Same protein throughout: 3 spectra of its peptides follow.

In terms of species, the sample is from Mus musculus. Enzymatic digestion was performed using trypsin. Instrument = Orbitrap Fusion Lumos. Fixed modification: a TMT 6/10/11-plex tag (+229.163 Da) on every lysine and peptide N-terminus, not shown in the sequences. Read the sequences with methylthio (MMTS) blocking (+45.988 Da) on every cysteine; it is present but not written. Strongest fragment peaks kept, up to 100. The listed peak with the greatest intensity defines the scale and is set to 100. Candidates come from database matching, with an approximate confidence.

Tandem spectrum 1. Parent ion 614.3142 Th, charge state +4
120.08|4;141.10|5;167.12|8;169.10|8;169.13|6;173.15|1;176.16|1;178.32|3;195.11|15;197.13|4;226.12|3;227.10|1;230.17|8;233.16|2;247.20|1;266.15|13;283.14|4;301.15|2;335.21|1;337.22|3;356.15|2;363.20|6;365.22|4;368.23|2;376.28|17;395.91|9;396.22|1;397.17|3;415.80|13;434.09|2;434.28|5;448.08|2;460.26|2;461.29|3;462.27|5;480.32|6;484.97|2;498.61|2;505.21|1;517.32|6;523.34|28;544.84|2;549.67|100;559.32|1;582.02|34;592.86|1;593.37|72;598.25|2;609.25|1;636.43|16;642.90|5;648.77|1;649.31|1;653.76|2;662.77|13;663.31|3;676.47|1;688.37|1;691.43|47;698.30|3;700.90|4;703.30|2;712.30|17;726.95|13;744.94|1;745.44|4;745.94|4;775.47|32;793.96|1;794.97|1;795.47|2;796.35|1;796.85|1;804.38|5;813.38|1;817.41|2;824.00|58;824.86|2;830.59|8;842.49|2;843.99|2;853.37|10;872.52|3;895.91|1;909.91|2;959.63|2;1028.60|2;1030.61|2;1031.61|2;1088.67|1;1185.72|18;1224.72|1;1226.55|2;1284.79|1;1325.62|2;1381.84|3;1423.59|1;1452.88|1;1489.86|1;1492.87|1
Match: S[+79.9663]PDREDGEEVPAGGILFK (high)
Labelled peaks: 376.28 = y1; 523.34 = y2; 636.43 = y3; 397.17 = b1; 609.25 = b3; 505.21 = b6^2; 598.25 = b8^2; 662.77 = b9^2; 1423.59 = b10; 712.30 = b10^2; 796.35 = b12^2; 824.86 = b13^2; 853.37 = b14^2; 909.91 = b15^2; 1226.55 = b9-H3PO4; 653.76 = b9-H2O^2; 1325.62 = b10-H3PO4; 663.31 = b10-H3PO4^2; 703.30 = b10-H2O^2; 804.38 = b14-H3PO4^2; 120.08 = imm(F); 230.17 = cleaved tag; 796.85 = b12^2 13C

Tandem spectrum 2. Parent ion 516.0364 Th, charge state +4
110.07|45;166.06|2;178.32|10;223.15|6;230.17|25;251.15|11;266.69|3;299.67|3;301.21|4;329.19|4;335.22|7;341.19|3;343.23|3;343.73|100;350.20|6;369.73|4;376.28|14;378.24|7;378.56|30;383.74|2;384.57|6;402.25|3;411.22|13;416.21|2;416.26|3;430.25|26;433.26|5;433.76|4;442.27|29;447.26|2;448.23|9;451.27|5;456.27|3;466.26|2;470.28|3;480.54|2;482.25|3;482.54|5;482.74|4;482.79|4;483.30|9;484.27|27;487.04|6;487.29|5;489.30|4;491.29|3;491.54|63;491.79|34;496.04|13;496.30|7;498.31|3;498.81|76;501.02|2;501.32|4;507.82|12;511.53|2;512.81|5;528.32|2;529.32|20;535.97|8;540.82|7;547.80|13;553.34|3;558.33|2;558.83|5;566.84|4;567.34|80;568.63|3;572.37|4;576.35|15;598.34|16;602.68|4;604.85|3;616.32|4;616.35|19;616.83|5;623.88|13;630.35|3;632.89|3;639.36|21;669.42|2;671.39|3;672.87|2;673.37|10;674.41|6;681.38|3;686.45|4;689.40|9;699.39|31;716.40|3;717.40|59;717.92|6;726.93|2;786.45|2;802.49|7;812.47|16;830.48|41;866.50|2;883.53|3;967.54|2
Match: AEVSTIHLQS[+79.9663]PGRK (high)
Labelled peaks: 376.28 = y1; 266.69 = y2^2; 686.45 = y4; 343.73 = y4^2; 547.80 = y7^2; 616.32 = y8^2; 411.22 = y8^3; 672.87 = y9^2; 301.21 = b1; 430.25 = b2; 529.32 = b3; 616.35 = b4; 717.40 = b5; 830.48 = b6; 967.54 = b7; 484.27 = b7^2; 540.82 = b8^2; 604.85 = b9^2; 572.37 = y3-NH3; 669.42 = y4-NH3; 335.22 = y4-NH3^2; 378.24 = y5-H3PO4^2; 883.53 = y6-H3PO4; 442.27 = y6-H3PO4^2; 482.25 = y6-H2O^2; 482.74 = y6-NH3^2; 498.81 = y7-H3PO4^2; 567.34 = y8-H3PO4^2; 623.88 = y9-H3PO4^2; 674.41 = y10-H3PO4^2; 717.92 = y11-H3PO4^2; 598.34 = b4-H2O; 699.39 = b5-H2O; 812.47 = b6-H2O; 639.36 = b10-H3PO4^2; 716.40 = b12-H3PO4^2; 402.25 = a2; 501.32 = a3; 689.40 = a5; 802.49 = a6; 491.54 = p-H3PO4^4; 511.53 = p-H2O^4; 223.15 = int. IH-CO; 251.15 = int. IH; 110.07 = imm(H); 230.17 = cleaved tag; 491.79 = p-H3PO4^4 13C

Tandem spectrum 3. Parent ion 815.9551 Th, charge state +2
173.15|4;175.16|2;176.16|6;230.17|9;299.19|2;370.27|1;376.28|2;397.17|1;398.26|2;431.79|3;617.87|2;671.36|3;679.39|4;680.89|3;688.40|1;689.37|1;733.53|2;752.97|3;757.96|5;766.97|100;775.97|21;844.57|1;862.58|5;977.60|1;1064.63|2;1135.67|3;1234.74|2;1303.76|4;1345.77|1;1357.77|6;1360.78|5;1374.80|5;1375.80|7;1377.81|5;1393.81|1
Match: S[+79.9663]VASDEKK (high)
Labelled peaks: 376.28 = y1; 733.53 = y2; 862.58 = y3; 977.60 = y4; 1064.63 = y5; 1135.67 = y6; 1234.74 = y7; 617.87 = y7^2; 397.17 = b1; 844.57 = y3-H2O; 398.26 = b2-H3PO4; 671.36 = b5-H3PO4; 766.97 = p-H3PO4^2; 689.37 = int. SDEK; 230.17 = cleaved tag

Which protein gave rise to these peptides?
Synemin (Synm, Q70IV5).